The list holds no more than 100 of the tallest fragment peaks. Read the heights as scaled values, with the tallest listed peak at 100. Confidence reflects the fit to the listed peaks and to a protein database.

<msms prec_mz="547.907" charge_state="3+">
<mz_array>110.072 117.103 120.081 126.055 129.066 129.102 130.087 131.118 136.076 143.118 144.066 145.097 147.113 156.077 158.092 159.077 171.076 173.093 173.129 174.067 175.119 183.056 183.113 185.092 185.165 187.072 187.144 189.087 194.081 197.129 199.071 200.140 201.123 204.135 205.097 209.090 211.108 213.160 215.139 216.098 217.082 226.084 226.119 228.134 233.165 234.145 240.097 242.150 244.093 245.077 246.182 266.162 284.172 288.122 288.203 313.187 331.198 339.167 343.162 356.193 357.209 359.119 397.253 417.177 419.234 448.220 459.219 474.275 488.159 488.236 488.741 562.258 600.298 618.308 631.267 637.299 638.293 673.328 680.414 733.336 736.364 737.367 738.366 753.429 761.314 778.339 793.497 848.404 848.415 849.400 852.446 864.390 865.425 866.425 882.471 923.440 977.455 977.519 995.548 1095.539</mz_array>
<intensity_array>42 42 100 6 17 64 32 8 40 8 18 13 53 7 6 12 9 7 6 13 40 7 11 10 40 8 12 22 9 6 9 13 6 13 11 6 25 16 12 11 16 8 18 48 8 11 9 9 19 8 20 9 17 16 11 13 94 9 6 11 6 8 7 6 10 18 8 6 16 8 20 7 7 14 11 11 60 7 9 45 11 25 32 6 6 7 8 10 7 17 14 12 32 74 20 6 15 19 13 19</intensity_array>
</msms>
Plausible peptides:
- DTNKDGFMDENEVK 99%
Modifications: none | Monoisotopic mass: 1640.6988 Da | Intensity explained: 27% | Cleavages seen: 8 of 13 | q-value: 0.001 | Precursor neutral mass: 1640.699 Da
Interpreted peaks:
y1	147.113
y2	246.182
y5	618.308
y6	733.336
y7	864.390
b2	217.082
b4	459.219
b6	631.267
b7	778.339
y1-18	129.102
y1-17	130.087
y3-18	357.209
y5-18	600.298
b2-18	199.071
b7-17	761.314
a2	189.087
internal NEV	343.162
internal DEN	359.119
internal KDGF	448.220
internal DENE	488.159
F immonium	120.081

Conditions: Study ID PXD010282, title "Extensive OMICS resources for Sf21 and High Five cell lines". The study covers Spodoptera frugiperda and Trichoplusia ni. The sample: strain: Sf21; material: cells; extract: tryptic peptides, high pH reversed-phase prefractionated; method: MaxQuant Andromeda peak list, HCD FTMS. Peptides were generated by digestion with trypsin. Fragment m/z values are singly charged equivalents where a charge could be assigned, and as recorded otherwise.